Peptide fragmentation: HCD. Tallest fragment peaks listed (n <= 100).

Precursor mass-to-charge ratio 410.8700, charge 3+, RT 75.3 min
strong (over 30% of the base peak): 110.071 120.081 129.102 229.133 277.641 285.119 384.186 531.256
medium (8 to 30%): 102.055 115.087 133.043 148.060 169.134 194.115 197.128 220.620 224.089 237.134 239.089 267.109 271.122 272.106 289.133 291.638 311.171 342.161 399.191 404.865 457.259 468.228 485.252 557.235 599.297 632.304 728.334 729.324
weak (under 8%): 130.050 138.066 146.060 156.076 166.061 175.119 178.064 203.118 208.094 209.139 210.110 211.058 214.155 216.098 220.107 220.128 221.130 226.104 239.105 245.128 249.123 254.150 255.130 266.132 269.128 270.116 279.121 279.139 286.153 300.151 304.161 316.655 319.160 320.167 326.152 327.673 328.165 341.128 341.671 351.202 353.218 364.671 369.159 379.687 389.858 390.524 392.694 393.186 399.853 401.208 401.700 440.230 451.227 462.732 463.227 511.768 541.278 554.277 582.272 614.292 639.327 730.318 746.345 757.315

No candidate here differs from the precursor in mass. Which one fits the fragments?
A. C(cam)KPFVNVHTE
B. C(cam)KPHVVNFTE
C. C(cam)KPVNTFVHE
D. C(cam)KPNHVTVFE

Candidate C: C(cam)KPVNTFVHE. Matching the b and y ions to the spectrum gives 2 for A, 2 for B, 12 for C and 2 for D.

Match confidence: secure, 99%
Fragment matches:
- 148.060: y(1)+
- 285.119: y(2)+
- 384.186: y(3)+
- 531.256: y(4)+
- 266.132: y(4)++
- 632.304: y(5)+
- 316.655: y(5)++
- 746.345: y(6)+
- 289.133: b(2)+
- 485.252: b(4)+
- 599.297: b(5)+
- 300.151: b(5)++
- 130.050: y(1)-H2O+
- 267.109: y(2)-H2O+
- 614.292: y(5)-H2O+
- 728.334: y(6)-H2O+
- 729.324: y(6)-NH3+
- 364.671: y(6)-H2O++
- 462.732: y(8)-H2O++
- 463.227: y(8)-NH3++
- 271.122: b(2)-H2O+
- 272.106: b(2)-NH3+
- 369.159: b(3)-NH3+
- 468.228: b(4)-NH3+
- 582.272: b(5)-NH3+
- 291.638: b(5)-NH3++
- 341.671: b(6)-H2O++
- 342.161: b(6)-NH3++
- 133.043: a(1)+
- 457.259: a(4)+
- 404.865: prec-H2O+++
- 169.134: internal-PV-CO
- 197.128: internal-PV
- 209.139: internal-VH-CO
- 216.098: internal-NT
- 221.130: internal-TF-CO
- 237.134: internal-VH
- 249.123: internal-TF
- 311.171: internal-PVN
- 102.055: imm E
- 110.071: imm H
- 120.081: imm F